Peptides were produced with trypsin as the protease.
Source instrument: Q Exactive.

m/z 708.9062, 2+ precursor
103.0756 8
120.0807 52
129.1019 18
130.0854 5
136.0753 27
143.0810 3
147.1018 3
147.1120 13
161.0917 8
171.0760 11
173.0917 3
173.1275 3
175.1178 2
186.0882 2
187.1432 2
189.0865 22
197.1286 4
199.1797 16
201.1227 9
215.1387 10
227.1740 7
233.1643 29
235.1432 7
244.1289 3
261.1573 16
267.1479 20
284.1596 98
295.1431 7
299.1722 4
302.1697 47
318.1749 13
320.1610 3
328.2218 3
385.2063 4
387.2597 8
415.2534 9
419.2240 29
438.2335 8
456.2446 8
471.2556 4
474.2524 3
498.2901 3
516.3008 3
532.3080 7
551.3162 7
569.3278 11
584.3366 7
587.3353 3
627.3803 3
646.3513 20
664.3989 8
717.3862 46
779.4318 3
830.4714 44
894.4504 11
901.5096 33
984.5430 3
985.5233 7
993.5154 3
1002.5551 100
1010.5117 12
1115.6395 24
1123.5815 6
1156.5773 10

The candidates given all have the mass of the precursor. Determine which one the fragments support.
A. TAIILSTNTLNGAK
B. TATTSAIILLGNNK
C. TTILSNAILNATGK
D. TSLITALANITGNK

D = TSLITALANITGNK.

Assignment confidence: 99%
Peak identities: 1002.5551 -> y10, 284.1596 -> b3-18, 302.1697 -> b3, 717.3862 -> y7, 830.4714 -> y8, 901.5096 -> y9, 419.2240 -> y4, 1115.6395 -> y11, 189.0865 -> b2, 646.3513 -> y6, 129.1019 -> y1-18, 199.1797 -> int(LI-28), 261.1573 -> y2, 318.1749 -> y3, 147.1120 -> y1, 569.3278 -> b6-18, 171.0760 -> b2-18, 215.1387 -> int(IT), 415.2534 -> b4, 201.1227 -> int(SL), 161.0917 -> a2, 387.2597 -> a4, 532.3080 -> y5, 985.5233 -> y10-17, 227.1740 -> int(LI), 130.0854 -> y1-17, 197.1286 -> int(IT-18), 299.1722 -> int(LAN), 984.5430 -> y10-18, 498.2901 -> b5-18, 173.0917 -> int(TA), 516.3008 -> b5, 244.1289 -> y2-17, 587.3353 -> b6, 173.1275 -> int(SL-28), 328.2218 -> int(LIT), 186.0882 -> int(AN), 187.1432 -> int(IT-28)